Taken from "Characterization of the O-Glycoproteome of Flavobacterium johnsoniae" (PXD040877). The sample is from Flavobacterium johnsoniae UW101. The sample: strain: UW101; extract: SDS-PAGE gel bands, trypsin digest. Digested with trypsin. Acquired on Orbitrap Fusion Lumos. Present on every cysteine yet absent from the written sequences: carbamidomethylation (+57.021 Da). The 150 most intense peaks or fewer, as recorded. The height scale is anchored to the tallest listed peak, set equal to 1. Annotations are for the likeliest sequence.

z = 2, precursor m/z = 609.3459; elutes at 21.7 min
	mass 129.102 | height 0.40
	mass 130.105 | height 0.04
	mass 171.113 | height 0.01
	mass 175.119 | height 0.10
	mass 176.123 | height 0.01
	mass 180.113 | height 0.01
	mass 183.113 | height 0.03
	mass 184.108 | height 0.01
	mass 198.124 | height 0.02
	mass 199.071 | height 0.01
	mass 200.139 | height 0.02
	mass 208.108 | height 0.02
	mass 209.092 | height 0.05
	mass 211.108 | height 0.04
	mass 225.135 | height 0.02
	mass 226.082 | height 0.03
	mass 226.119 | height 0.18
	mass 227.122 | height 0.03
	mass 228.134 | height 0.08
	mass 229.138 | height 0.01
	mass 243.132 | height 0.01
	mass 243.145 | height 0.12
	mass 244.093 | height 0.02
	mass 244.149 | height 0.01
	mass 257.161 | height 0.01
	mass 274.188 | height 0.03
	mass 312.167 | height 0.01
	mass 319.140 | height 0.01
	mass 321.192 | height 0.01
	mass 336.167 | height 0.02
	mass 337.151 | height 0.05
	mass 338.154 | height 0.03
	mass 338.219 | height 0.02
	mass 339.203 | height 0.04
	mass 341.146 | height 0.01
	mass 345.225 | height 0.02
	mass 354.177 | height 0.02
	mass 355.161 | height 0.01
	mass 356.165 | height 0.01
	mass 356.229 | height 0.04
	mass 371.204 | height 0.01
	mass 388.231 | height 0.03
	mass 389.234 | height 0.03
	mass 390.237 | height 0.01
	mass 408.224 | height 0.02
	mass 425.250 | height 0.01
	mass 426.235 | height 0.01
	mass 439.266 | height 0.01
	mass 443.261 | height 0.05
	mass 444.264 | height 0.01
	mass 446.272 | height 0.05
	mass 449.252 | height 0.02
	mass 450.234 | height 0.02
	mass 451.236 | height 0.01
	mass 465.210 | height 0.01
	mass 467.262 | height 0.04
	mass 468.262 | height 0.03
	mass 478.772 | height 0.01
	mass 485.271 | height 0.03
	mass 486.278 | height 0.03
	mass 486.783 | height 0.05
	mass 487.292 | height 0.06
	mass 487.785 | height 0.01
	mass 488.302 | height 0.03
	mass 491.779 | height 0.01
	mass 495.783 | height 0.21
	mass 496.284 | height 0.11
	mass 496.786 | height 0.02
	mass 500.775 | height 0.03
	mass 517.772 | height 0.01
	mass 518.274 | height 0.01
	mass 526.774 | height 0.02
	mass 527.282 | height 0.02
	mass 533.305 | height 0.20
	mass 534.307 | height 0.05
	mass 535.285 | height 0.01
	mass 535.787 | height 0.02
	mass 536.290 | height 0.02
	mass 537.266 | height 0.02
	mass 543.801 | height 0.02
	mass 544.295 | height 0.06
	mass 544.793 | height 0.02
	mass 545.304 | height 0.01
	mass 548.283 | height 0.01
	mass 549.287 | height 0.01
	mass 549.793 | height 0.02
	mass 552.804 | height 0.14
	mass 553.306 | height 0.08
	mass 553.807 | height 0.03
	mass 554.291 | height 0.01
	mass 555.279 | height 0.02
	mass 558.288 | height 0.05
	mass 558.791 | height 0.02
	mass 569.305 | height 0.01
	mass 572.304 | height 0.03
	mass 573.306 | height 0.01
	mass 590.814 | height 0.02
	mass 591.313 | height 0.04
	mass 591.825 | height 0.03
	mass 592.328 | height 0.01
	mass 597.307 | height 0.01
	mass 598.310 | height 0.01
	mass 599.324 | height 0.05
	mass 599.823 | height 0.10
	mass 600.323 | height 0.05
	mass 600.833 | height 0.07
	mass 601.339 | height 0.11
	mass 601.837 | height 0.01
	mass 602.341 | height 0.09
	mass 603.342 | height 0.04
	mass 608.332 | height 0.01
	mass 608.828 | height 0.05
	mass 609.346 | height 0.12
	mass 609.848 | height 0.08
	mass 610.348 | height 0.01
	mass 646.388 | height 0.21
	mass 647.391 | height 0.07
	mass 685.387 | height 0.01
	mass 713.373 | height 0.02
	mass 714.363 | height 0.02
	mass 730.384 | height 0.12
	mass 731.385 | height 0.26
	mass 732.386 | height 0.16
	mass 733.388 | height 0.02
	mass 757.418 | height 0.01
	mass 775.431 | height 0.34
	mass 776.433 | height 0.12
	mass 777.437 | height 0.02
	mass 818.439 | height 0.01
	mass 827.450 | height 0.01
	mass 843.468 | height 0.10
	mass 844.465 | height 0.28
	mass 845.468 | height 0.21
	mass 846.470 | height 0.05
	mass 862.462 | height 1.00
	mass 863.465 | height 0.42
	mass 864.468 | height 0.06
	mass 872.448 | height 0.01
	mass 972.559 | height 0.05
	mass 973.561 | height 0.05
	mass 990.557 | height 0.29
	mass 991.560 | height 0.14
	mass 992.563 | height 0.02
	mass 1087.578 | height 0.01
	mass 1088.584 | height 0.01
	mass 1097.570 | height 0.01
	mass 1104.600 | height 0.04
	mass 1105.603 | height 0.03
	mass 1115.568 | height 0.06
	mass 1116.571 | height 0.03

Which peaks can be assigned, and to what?
y8 at 862.46 | y8 isotope at 863.47 | y7 at 775.43 | y9 at 990.56 | y6 at 646.39 | y9++ at 495.78 | y5 at 533.31 | y10++ at 552.80 | y9 isotope at 991.56 | internal-NK at 243.15 | parent++ at 609.35 | y7 isotope at 776.43 | y9++ isotope at 496.28 | y1 at 175.12 | parent++ isotope at 609.85 | b2 at 228.13 | y10++ isotope at 553.31 | y6 isotope at 647.39 | y8 2nd isotope at 864.47 | y10-NH3++ at 544.30 | y4 at 446.27 | b4 at 443.26 | y5 isotope at 534.31 | b2-NH3 at 211.11 | b3 at 356.23 | b3-NH3 at 339.20 | y10 at 1104.60 | y2 at 274.19 | b5 at 572.30 | y10 isotope at 1105.60 | y10++ 2nd isotope at 553.81 | y9++ 2nd isotope at 496.79 | y10-H2O++ at 543.80 | y3 at 345.23 | a2 at 200.14 | b3-H2O at 338.22 | y9 2nd isotope at 992.56 | y10-NH3++ isotope at 544.79 | b5-NH3 at 555.28 | y7 2nd isotope at 777.44 | parent++ 2nd isotope at 610.35 | y7-H2O at 757.42 | b6 at 685.39 | b4-NH3 at 426.24 | y1 isotope at 176.12 | b4-H2O at 425.25 | b4 isotope at 444.26 | internal-NK isotope at 244.15 | y10-NH3 at 1087.58 | b5 isotope at 573.31 | b5-H2O at 554.29 | internal-AV at 171.11 | y10-NH3 isotope at 1088.58 | internal-EI at 243.13 | b2 isotope at 229.14 | y2-NH3 at 257.16

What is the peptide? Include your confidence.
INKSEISTAVR (secure)
Probable co-eluting peptide: ENKLENVNVR (2+), giving b2 at 244.09 | y3 at 388.23 | b4 at 485.27 | y5 at 601.34 | y6 at 730.38 | y7 at 843.47